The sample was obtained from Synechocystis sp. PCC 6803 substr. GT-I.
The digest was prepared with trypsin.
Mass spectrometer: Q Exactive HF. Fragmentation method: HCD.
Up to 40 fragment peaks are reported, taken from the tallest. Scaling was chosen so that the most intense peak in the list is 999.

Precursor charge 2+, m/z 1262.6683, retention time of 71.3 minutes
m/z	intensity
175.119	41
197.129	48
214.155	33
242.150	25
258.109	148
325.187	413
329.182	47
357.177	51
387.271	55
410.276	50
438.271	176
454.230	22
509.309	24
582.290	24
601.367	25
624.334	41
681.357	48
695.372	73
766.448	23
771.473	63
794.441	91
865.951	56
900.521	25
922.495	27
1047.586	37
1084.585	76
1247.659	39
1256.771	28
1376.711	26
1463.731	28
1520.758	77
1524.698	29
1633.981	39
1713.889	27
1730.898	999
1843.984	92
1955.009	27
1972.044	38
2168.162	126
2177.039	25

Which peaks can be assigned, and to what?
175.12 is y(1) +R | 387.27 is y(3) +LV | 601.37 is y(5) +VD | 771.47 is y(7) +GI | 900.52 is y(8) +E | 1047.59 is y(9) +F | 1247.66 is y(11) +AE | 1376.71 is y(12) +E | 1463.73 is y(13) +S | 1520.76 is y(14) +G | 1730.90 is y(16) +PI | 865.95 is y(16)++ | 1843.98 is y(17) +I | 922.50 is y(17)++ | 1972.04 is y(18) +Q | 2168.16 is y(20) +PV | 1084.59 is y(20)++ | 258.11 is b(3) +AN(+0.98)A | 357.18 is b(4) +V | 454.23 is b(5) +P | 681.36 is b(7) +VQ | 794.44 is b(8) +I | 1955.01 is y(18)-NH3 | 329.18 is a(4) | 766.45 is a(8) | 197.13 is int(VP) | 214.16 is int(QI-CO) | 242.15 is int(QI) | 325.19 is int(PVQ) | 438.27 is int(PVQI)

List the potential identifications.
AN(+0.98)AVPVQIPIGSEAEFEGIVDLVR
Estimated confidence: 95%

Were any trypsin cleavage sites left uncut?
None were missed.

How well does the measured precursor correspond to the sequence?
By calculation the m/z is 1262.6683, which means an error of 0.0 ppm.

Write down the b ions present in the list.
b3, b4, b5, b7 and b8.